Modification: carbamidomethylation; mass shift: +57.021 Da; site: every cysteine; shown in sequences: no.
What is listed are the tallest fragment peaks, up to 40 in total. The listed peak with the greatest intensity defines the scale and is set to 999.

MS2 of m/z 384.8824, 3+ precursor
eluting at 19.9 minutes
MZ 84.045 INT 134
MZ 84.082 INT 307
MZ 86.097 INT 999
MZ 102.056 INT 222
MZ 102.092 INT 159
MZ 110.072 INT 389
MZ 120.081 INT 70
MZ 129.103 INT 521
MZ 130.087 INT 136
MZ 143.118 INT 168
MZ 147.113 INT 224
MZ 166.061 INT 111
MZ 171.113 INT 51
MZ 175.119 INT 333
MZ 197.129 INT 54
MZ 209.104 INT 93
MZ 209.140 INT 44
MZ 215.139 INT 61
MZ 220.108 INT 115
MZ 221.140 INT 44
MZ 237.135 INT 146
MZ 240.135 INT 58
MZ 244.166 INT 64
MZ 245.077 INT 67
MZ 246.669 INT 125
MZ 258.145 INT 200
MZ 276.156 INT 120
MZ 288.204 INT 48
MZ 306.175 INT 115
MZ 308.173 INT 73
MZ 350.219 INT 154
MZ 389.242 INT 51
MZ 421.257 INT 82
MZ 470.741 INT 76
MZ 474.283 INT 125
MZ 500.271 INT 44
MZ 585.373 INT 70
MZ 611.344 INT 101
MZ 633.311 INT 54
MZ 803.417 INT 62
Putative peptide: LVHAVN(deam)EIEK, very high
Mods: deamidation on N6
Chemical formula: C51H85N13O17
Calculated mass: 1151.6186 Da
Bond coverage: 7 of 9
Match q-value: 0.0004
Precursor neutral mass: 1151.625 Da
Residues whose order the peaks leave open: L1-V2, N6-E7
Fragment annotation:
MZ 84.045 INT 134 "E-18 immonium"
MZ 84.082 INT 307 "K-17 immonium"
MZ 86.097 INT 999 "L/I immonium"
MZ 102.056 INT 222 "E immonium"
MZ 102.092 INT 159 "n/a"
MZ 110.072 INT 389 "H immonium"
MZ 120.081 INT 70 "n/a"
MZ 129.103 INT 521 "y1-18"
MZ 130.087 INT 136 "y1-17"
MZ 143.118 INT 168 "int(AV-28)"
MZ 147.113 INT 224 "y1"
MZ 166.061 INT 111 "n/a"
MZ 171.113 INT 51 "int(AV)"
MZ 175.119 INT 333 "n/a"
MZ 197.129 INT 54 "n/a"
MZ 209.104 INT 93 "int(HA)"
MZ 209.140 INT 44 "int(VH-28)"
MZ 215.139 INT 61 "n/a"
MZ 220.108 INT 115 "n/a"
MZ 221.140 INT 44 "n/a"
MZ 237.135 INT 146 "int(VH)"
MZ 240.135 INT 58 "n/a"
MZ 244.166 INT 64 "n/a"
MZ 245.077 INT 67 "int(N(deam)E)"
MZ 246.669 INT 125 "n/a"
MZ 258.145 INT 200 "y2-18"
MZ 276.156 INT 120 "y2"
MZ 288.204 INT 48 "n/a"
MZ 306.175 INT 115 "n/a"
MZ 308.173 INT 73 "int(VHA)"
MZ 350.219 INT 154 "b3"
MZ 389.242 INT 51 "y3"
MZ 421.257 INT 82 "b4"
MZ 470.741 INT 76 "y8^2"
MZ 474.283 INT 125 "n/a"
MZ 500.271 INT 44 "y4-18"
MZ 585.373 INT 70 "n/a"
MZ 611.344 INT 101 "n/a"
MZ 633.311 INT 54 "y5"
MZ 803.417 INT 62 "y7"

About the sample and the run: Proteolytic enzyme: trypsin. Source instrument: Q Exactive HF.